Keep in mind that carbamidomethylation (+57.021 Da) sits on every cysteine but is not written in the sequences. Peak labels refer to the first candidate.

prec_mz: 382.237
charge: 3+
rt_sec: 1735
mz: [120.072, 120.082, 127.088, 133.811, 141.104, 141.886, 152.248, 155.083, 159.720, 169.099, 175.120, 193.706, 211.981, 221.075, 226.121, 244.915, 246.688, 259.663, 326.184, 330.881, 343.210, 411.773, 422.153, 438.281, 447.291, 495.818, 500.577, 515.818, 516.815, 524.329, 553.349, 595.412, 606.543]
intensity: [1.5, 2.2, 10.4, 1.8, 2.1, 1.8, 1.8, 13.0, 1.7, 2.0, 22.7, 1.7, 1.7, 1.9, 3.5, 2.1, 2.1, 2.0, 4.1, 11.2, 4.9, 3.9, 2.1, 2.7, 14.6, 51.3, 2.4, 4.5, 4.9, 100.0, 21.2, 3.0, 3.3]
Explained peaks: 175.120 y1+ +R, 343.210 y3+ +PA, 553.349 y5+ +PL, 411.773 y7++ +LR, 447.291 y8++ +A, 495.818 y9++ +P, 330.881 y9+++, 524.329 y10++ +G, 155.083 b2+ +PG, 326.184 y3-NH3+, 515.818 y10-NH3++, 127.088 a2+, 141.104 PA-CO internal, 169.099 PA internal, 226.121 GPA internal
Plausible peptides: {"PGPALRPLPAR": "secure"}
Theoretical neutral mass: 1143.6877 Da
Backbone bonds with an ion: 7 of 10

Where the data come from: The material is from Homo sapiens. The technique used to fragment the peptides was HCD.